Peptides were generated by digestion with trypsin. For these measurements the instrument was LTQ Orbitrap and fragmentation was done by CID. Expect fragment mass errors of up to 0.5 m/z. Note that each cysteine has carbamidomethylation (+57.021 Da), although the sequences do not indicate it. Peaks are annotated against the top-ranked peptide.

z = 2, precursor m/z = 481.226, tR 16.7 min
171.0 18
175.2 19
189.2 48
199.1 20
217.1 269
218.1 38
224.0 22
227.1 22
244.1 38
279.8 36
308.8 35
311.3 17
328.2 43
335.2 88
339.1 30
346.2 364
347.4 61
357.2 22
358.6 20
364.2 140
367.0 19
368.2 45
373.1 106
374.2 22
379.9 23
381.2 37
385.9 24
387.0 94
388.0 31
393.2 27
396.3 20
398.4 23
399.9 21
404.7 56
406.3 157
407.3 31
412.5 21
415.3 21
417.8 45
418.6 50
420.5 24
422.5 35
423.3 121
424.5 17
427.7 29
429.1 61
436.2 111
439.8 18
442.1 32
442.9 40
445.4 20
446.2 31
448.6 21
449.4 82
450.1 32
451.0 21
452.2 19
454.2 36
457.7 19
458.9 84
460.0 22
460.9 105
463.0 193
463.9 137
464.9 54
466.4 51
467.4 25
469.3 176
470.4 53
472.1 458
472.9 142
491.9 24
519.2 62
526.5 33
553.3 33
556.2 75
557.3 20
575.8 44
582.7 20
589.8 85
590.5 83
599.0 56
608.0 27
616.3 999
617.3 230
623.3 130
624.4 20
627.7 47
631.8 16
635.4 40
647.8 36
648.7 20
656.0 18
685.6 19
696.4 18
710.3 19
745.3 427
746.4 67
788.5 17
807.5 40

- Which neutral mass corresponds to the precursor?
  Subtract 1.00728 from the m/z and multiply the result by 2: 960.437 Da.

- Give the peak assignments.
  335.2 (y2 +CR) | 406.3 (y3 +A) | 519.2 (y4 +I) | 616.3 (y5 +P) | 745.3 (y6 +E) | 373.1 (y6(2+)) | 217.1 (b2 +SE) | 346.2 (b3 +E) | 364.2 (y6-H2O(2+)) | 199.1 (b2-H2O) | 328.2 (b3-H2O) | 189.2 (a2) | 472.1 (prec-H2O(2+)) | 407.3 (y3 M+1) | 617.3 (y5 M+1) | 746.4 (y6 M+1)

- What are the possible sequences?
  SEEPIACR, 0.99